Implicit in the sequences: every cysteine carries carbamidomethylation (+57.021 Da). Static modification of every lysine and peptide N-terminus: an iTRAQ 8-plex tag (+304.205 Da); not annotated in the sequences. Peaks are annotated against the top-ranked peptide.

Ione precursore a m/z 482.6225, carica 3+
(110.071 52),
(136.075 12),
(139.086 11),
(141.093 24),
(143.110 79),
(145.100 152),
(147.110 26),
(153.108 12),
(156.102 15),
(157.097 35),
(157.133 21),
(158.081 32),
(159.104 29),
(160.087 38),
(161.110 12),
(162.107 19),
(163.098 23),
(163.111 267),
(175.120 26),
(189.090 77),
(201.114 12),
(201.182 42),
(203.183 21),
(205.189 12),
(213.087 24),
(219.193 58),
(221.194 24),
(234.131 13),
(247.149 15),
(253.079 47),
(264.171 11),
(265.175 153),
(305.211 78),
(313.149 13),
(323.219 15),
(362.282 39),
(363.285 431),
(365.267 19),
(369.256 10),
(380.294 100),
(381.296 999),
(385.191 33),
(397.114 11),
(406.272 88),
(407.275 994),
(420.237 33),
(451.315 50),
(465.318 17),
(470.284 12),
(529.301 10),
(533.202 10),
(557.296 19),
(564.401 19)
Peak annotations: {"110.071": "immonium H", "305.211": "tag ion", "385.191": "b4 2+", "420.237": "b1", "451.315": "y1", "529.301": "a2", "557.296": "b2", "564.401": "y2"}
Best match: DHPDLIK [0.90]
Modifications: only the fixed ones
Chemical formula: C51[13C]14H108N16[15N]2O18
Theoretical neutral mass: 1444.8499 Da
Matched intensity: 7%
Protein: furin (C7M84_014501, A0A423ST97)
Residues: 110-116
Measured neutral mass: 1444.846 Da
Stretches of unproven order: P3-D4

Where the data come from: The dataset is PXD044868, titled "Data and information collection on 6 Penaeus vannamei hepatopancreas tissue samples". Taxon: Penaeus vannamei. Shrimp (Penaeus vannamei) were injected with dsRNA against interferon regulatory factor (PvIRF) or control EGFP dsRNA, then infected with white spot syndrome virus 12 h later. Hepatopancreas was collected 12 h after infection, pooled into three subgroups per group, and profiled by iTRAQ quantitative proteomics. Experimental condition: material: hepatopancreas; treatment: white spot syndrome virus infection; time: 12 h post infection. The digest was prepared with trypsin. The data come from Q Exactive HF.